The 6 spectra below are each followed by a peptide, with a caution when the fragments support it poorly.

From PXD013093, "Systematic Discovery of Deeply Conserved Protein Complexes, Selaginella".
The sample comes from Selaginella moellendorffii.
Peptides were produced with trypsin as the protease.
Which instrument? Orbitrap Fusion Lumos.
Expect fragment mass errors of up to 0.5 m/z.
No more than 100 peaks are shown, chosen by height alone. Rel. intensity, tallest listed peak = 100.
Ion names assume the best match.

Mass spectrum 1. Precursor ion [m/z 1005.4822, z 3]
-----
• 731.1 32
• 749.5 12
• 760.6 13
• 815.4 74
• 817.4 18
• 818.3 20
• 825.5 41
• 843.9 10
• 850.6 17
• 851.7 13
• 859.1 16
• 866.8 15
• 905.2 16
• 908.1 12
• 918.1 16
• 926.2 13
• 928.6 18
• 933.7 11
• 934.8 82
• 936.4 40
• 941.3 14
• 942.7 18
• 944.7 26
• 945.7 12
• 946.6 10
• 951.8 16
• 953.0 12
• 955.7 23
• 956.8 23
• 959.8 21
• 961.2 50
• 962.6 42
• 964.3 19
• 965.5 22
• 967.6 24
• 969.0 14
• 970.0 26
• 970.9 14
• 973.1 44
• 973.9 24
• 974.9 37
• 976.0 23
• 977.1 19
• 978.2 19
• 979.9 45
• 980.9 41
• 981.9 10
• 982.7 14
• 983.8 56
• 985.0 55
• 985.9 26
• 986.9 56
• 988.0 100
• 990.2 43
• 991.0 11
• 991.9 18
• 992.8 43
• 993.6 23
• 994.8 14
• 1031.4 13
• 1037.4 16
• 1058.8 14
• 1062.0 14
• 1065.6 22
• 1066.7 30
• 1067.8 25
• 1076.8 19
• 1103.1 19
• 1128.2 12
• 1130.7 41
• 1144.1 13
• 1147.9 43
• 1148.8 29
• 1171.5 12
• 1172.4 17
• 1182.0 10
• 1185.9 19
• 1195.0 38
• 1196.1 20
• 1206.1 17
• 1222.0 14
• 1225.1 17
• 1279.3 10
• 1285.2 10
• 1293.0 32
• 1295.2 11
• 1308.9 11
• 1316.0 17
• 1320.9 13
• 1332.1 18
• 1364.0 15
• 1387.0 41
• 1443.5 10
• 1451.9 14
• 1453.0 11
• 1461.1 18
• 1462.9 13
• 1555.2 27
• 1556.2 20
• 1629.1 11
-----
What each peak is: 731.1 [y16^2+]; 760.6 [y8]; 815.4 [y18^2+]; 934.8 [y21^2+]; 979.9 [b10]; 1076.8 [y12 or b11]; 1147.9 [b12]; 1148.8 [b12 isotope]; 1195.0 [y27^2+]; 1293.0 [y14]; 1316.0 [b14]; 1364.0 [y15 or b30^2+]; 1387.0 [b15 or y31^2+]; 1461.1 [y16]; 1555.2 [b17]; 1556.2 [b17 isotope]; 1629.1 [y18]
Top hit: IEESPAPSPAPAPAAPAPASESGN[Deamidated]GEAAAEAAK
Confidence: tentative, 45%
Other candidates: none found

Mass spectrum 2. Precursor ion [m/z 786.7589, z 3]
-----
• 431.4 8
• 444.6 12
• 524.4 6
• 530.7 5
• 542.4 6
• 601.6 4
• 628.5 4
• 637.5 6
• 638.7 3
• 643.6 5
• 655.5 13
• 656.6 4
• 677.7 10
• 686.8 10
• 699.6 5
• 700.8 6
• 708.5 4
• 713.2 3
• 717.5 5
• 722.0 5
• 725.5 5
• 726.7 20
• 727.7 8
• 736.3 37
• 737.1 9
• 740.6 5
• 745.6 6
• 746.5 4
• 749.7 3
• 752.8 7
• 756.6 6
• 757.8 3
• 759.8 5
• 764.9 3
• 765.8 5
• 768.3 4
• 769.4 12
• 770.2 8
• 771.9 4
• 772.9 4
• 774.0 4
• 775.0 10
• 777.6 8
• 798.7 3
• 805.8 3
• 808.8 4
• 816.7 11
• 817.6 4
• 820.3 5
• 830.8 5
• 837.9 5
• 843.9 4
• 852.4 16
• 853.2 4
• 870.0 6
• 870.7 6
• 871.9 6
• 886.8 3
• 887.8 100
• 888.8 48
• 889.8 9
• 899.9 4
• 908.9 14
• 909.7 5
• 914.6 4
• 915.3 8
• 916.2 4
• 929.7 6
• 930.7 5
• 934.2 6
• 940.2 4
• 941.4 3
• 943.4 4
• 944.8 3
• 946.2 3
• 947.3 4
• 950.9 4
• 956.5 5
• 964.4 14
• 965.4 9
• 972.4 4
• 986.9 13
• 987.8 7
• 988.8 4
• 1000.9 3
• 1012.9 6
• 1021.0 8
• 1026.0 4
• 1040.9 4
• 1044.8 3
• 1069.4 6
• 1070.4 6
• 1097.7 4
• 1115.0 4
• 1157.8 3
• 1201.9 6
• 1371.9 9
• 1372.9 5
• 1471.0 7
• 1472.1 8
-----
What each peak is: 431.4 [y4]; 444.6 [y8^2+]; 542.4 [b5]; 643.6 [y6]; 655.5 [b6]; 656.6 [b6 isotope]; 677.7 [b13-18^2+]; 686.8 [b13^2+]; 726.7 [b7]; 727.7 [b7 isotope]; 736.3 [b14^2+]; 816.7 [y15^2+]; 852.4 [y16^2+]; 887.8 [y8]; 888.8 [y8 isotope]; 908.9 [y17^2+]; 964.4 [b18^2+]; 986.9 [y9]; 987.8 [y9 isotope]; 1021.0 [b19^2+]; 1201.9 [y11]; 1371.9 [b13]; 1372.9 [b13 isotope]; 1471.0 [b14]; 1472.1 [b14 isotope]
Top hit: ELDALLADDSLSQVPFLVLGNK selected as M+1
Confidence: tentative, 60%
Other candidates: ELDALLADDSLSQ[Deamidated]VPFLVLGNK (speculative, 35%)
Either deamidation, or the instrument picked a heavier isotope.

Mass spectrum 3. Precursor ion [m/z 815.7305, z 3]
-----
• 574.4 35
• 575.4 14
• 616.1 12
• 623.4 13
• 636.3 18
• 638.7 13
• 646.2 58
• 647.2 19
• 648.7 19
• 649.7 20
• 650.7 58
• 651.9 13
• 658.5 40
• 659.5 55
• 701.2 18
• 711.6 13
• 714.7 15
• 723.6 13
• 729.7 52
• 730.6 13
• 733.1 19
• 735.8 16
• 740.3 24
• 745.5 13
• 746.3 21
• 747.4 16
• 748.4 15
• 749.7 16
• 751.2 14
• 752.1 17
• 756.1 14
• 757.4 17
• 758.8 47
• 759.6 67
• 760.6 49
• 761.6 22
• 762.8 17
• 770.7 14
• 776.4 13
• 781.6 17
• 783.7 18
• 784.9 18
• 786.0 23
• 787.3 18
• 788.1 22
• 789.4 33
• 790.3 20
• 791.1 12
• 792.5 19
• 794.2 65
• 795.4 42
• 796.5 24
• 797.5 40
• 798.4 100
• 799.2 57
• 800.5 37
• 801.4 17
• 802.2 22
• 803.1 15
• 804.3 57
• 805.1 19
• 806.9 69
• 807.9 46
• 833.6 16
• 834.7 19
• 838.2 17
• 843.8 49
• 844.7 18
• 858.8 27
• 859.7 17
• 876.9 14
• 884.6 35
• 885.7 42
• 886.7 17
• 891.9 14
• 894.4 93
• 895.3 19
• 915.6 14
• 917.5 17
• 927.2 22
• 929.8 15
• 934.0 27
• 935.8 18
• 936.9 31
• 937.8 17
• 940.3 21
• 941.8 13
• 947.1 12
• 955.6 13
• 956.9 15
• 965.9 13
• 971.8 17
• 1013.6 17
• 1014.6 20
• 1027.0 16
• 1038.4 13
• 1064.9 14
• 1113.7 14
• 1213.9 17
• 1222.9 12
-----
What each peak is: 574.4 [b6]; 575.4 [b6 isotope]; 658.5 [y6]; 752.1 [y15^2+]; 758.8 [b16^2+]; 759.6 [y7]; 794.2 [b17^2+]; 843.8 [b18^2+]; 858.8 [y8]; 859.7 [y8 isotope]; 894.4 [b19^2+]
Top hit: TLGSSQPPSSNDASDAAVTPAAPFR selected as M+1
Confidence: fair, 70%
Other candidates: none found

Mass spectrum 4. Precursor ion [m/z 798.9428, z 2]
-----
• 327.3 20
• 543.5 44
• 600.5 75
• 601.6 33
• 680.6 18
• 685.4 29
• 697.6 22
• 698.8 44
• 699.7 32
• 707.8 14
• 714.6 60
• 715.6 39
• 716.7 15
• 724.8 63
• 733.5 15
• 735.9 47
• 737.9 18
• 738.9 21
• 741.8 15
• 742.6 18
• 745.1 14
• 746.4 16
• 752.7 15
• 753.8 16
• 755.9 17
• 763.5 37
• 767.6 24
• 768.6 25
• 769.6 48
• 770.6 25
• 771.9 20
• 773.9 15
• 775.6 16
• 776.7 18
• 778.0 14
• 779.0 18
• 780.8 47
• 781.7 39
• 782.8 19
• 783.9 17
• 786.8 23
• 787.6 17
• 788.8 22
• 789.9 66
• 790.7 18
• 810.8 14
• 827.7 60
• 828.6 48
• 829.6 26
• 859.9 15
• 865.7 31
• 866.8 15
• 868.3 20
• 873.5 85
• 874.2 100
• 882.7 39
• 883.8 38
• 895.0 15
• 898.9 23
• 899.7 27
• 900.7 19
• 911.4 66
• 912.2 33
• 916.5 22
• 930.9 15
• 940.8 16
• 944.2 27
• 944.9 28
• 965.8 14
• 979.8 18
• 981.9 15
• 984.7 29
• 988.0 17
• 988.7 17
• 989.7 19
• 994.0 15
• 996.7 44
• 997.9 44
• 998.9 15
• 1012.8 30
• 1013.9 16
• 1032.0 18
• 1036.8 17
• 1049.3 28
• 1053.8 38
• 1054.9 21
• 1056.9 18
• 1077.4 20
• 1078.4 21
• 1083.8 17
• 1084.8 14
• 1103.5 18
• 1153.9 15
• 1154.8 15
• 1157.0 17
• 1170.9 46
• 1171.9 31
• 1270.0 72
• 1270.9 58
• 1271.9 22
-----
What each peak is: 327.3 [b3]; 543.5 [y5]; 600.5 [y6]; 601.6 [y6 isotope]; 697.6 [y7-17]; 714.6 [y7]; 741.8 [y14^2+]; 769.6 [b7]; 770.6 [b7 isotope]; 789.9 [parent-18^2+]; 827.7 [y8]; 882.7 [b8]; 940.8 [y9]; 996.7 [b9]; 1053.8 [b10]; 1054.9 [b10 isotope]; 1170.9 [y11]; 1171.9 [y11 isotope]; 1270.0 [y12]; 1270.9 [y12 isotope]
Top hit: NLVVDDILNGPSALR selected as M+1
Confidence: firm, 98%
Other candidates: none found

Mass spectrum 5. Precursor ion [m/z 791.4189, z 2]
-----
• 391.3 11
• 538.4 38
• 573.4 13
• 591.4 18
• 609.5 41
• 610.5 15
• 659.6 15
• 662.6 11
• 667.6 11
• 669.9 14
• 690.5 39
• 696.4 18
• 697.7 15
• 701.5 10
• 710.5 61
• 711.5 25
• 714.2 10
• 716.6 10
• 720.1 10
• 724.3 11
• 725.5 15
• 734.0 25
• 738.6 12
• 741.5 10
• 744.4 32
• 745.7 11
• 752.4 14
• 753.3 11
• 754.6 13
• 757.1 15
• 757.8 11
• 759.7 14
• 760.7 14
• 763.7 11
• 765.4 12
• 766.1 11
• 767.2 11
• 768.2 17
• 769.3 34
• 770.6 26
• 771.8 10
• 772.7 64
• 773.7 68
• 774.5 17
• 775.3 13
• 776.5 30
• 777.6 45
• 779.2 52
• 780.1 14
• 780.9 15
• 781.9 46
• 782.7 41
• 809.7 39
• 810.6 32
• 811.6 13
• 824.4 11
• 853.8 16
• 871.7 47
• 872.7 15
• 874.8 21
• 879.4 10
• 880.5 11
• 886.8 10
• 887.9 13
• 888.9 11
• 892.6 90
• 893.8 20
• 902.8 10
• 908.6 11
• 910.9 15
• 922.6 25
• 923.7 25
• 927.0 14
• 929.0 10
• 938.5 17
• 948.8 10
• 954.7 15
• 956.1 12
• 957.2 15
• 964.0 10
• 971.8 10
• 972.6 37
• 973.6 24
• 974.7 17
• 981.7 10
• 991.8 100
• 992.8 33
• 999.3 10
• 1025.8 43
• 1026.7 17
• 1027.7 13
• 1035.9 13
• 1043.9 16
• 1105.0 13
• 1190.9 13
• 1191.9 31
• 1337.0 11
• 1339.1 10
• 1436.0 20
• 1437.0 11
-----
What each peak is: 391.3 [b3]; 573.4 [b5-18]; 591.4 [b5]; 690.5 [y5 or b6]; 777.6 [y6]; 892.6 [y7]; 893.8 [y7 isotope]; 991.8 [y8]; 992.8 [y8 isotope]; 1191.9 [y10]
Top hit: GWFSLVDSW[Dioxidation]IIVK
Confidence: fair, 80%
Other candidates: none found

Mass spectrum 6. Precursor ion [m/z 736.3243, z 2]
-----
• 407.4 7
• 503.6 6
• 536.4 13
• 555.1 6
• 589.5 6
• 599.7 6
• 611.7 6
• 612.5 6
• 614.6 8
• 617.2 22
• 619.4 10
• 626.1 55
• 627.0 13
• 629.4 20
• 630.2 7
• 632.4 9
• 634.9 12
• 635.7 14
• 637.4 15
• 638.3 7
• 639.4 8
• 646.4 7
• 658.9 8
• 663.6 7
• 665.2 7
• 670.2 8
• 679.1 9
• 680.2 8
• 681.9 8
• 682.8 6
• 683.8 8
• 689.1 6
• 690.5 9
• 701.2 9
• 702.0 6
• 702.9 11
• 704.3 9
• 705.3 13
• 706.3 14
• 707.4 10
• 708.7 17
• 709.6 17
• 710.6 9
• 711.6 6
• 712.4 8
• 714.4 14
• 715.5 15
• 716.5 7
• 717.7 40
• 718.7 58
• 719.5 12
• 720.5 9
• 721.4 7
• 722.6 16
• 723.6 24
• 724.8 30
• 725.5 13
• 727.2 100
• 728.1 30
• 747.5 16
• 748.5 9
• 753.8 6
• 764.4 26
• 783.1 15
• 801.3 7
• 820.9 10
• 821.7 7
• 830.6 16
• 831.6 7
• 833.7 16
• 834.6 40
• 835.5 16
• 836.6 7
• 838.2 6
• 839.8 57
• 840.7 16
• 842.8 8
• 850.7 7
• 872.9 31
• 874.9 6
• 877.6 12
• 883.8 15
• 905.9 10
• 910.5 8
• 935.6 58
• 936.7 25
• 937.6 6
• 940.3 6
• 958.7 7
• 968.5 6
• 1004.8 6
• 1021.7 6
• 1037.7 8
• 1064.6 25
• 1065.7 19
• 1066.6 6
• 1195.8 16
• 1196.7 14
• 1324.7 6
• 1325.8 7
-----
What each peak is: 407.4 [b3]; 536.4 [b4]; 619.4 [b5-18]; 626.1 [y10^2+]; 632.4 [y5]; 637.4 [b5]; 638.3 [b5 isotope]; 727.2 [parent-18^2+]; 747.5 [y6]; 748.5 [y6 isotope]; 834.6 [y7]; 835.5 [y7 isotope]; 935.6 [y8]; 936.7 [y8 isotope]; 968.5 [b8]; 1064.6 [y9]; 1065.7 [y9 isotope]; 1195.8 [b10]; 1196.7 [b10 isotope]; 1324.7 [b11]
Top hit: GYWETSDENLEK selected as M+1
Confidence: firm, 99%
Other candidates: none found